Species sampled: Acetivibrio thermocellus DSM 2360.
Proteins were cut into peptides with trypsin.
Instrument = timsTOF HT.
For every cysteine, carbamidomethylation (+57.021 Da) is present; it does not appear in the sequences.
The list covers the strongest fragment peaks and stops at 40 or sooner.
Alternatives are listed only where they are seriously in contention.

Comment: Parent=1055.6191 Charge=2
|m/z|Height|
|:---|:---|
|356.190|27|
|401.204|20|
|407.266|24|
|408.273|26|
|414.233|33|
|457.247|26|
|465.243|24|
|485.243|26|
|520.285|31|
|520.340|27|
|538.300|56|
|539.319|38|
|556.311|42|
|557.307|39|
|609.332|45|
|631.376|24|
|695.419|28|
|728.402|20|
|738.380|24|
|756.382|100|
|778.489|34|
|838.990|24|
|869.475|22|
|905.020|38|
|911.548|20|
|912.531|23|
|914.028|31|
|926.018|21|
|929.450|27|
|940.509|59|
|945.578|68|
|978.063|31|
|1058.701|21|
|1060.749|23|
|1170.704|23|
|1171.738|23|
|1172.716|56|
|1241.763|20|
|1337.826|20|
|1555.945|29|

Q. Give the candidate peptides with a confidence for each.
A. VGGAATVAELAPKPAKELFLK
How sure: high

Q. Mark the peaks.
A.
ion	m/z
b9	756.382
y8	945.578
b11	940.509
b7-H2O	538.300
b8-H2O	609.332
b7	556.311
internal-PAKEL	539.319
y17-NH3 2+	905.020
b5	356.190
y4	520.340
b6	457.247
b9-H2O	738.380
y3	407.266
y5-H2O	631.376
y10	1170.704
b10	869.475
b19 2+	926.018
y12-NH3	1337.826
y11	1241.763
internal-TVAE	401.204

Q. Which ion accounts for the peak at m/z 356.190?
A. The ion at m/z 356.190 is b5, corresponding to the first 5 residues (VGGAA), charge 1+.

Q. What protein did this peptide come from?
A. Beta-xylanase (Cthe_1838, A3DGI0), residues 209 to 229.

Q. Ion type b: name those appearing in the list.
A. b5, b6, b7, b9, b10, b11 and b19.

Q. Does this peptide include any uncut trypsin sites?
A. Cleavage did not occur after K16; the total is 1.